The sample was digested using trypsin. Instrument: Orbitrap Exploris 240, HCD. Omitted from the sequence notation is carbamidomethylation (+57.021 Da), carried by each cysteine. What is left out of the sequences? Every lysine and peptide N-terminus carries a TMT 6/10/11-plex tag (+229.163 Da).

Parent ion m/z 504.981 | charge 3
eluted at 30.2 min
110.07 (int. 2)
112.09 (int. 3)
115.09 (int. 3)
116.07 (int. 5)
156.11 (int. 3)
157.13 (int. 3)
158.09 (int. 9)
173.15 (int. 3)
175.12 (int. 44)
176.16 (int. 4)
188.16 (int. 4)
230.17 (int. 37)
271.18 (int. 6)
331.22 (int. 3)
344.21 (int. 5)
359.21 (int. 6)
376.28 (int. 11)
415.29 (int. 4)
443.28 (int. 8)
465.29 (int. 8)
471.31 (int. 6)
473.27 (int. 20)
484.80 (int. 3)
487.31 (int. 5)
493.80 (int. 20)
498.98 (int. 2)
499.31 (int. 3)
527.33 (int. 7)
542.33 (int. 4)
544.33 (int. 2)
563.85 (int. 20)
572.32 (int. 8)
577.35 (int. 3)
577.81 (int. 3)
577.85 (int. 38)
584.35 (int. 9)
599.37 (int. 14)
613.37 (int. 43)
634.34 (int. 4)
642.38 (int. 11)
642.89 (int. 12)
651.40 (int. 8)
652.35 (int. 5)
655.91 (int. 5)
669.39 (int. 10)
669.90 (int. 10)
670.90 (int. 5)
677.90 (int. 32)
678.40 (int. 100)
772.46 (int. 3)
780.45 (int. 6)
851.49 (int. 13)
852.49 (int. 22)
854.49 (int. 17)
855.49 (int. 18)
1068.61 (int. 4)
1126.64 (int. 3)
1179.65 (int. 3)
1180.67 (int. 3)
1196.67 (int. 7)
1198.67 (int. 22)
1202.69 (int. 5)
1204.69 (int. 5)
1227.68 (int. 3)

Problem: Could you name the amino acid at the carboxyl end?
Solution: The residue is arginine (R).

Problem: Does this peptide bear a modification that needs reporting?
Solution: The answer is no.

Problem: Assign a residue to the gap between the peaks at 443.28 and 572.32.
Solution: The separation is 129.04, consistent with glutamate (E) at residue mass 129.04.

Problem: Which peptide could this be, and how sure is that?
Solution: GGVEKGPAALR 99%

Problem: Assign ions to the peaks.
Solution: imm(R-NH3) = 112.09 | y1-NH3 = 158.09 | y1 = 175.12 | whole tag = 230.17 | y2-NH3 = 271.18 | b2 = 344.21 | a3 = 415.29 | b3 = 443.28 | b5^2+ = 465.29 | y7^2+ = 471.31 | b6-H2O^2+ = 484.80 | b6^2+ = 493.80 | p-H2O^3+ = 498.98 | p-H2O^3+ 13C = 499.31 | y5 = 527.33 | b7^2+ = 542.33 | a4 = 544.33 | b4 = 572.32 | b8^2+ = 577.85 | y6 = 584.35 | b9^2+ = 613.37

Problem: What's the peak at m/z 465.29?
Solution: It is b5^2+ at m/z 465.29: the first 5 residues (GGVEK), charge 2+.

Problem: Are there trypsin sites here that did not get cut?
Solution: The sequence shows 1: after K5.